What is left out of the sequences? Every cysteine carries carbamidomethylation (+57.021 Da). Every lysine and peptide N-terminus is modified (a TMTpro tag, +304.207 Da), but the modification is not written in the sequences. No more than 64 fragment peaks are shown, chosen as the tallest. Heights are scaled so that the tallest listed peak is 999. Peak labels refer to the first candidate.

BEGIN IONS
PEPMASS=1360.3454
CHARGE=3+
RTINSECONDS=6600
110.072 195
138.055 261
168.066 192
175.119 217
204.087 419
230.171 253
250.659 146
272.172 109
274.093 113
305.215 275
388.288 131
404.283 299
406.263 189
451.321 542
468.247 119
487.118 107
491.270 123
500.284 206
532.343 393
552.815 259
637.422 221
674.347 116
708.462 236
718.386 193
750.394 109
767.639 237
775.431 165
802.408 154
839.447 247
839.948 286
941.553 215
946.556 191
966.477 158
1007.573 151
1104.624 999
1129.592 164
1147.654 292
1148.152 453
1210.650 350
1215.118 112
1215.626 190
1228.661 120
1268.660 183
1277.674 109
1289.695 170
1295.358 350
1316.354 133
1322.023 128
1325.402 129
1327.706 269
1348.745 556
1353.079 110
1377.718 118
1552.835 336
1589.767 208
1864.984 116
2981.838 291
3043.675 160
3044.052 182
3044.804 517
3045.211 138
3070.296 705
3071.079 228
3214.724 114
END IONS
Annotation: 451.321 = y1 +K, 637.422 = y3 +SV, 708.462 = y4 +A, 1007.573 = y7 +PSD, 1104.624 = y8 +P, 552.815 = y8^2, 1348.745 = y10 +PF, 941.553 = y12^2 +TK, 1147.654 = y16^2, 406.263 = b1 +T, 750.394 = b4 +QSE, 966.477 = b6 +SE, 946.556 = int. PSEVTK, 305.215 = cleaved tag, 1148.152 = y16^2 13C
Peptide candidates:
- TQSESET[Phospho]QESLT[Phospho]PSEVTKPFPPSDASVK: about even
- TQSESET[Phospho]QES[Phospho]LTPSEVTKPFPPSDASVK: less likely
- TQSESETQES[Phospho]LT[Phospho]PSEVTKPFPPSDASVK: less likely
- TQSES[Phospho]ETQESLT[Phospho]PSEVTKPFPPSDASVK: less likely
Same sequence; the site is what is uncertain.
Precursor neutral mass: 4078.014 Da

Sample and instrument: Species of origin: Mus musculus. Sample details: material: whole brain; time: postnatal day 21; extract: phosphopeptide immunoaffinity enrichment. Proteins were cut into peptides with trypsin. The measurements used Orbitrap Fusion as the mass spectrometer and HCD for fragmentation.